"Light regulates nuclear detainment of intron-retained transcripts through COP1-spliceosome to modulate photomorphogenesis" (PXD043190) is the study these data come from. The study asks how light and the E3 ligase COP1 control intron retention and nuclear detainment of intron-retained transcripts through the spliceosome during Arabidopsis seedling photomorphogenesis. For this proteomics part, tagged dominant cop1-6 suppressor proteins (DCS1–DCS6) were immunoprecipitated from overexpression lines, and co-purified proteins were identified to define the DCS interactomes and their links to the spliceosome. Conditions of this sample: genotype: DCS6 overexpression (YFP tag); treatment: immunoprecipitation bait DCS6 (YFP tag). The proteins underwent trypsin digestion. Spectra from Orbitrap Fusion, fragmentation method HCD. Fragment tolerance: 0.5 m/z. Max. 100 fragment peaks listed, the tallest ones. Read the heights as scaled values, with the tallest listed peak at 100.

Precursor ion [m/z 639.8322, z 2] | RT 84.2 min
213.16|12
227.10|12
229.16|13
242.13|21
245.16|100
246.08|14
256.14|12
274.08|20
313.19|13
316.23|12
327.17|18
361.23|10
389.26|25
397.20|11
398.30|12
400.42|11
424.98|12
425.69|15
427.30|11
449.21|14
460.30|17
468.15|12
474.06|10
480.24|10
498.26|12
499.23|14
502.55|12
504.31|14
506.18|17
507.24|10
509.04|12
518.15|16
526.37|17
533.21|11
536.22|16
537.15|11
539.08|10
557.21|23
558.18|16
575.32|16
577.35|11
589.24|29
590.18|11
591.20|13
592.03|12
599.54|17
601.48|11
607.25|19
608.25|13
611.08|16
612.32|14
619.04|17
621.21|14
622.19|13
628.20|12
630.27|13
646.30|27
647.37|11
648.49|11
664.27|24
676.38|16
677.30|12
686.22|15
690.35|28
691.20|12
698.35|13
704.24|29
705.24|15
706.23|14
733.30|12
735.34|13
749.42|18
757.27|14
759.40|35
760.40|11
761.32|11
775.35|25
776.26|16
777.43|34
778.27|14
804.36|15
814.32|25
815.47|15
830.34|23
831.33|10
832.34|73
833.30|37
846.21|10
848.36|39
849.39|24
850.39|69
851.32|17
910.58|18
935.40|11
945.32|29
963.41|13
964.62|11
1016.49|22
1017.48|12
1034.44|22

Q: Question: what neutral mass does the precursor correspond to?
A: That works out to 1277.650 Da: (m/z − 1.00728) × 2.

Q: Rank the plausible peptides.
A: SVSADDFAGIALL
Confidence: 99%

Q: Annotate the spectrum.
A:
245.16 → y2
316.23 → y3
274.08 → b3
850.39 → b9
963.41 → b10
1034.44 → b11
227.10 → y2-H2O
256.14 → b3-H2O
327.17 → b4-H2O
832.34 → b9-H2O
557.21 → b6-H2O or y6
704.24 → b7-H2O or y7
833.30 → b9-H2O M+1
851.32 → b9 M+1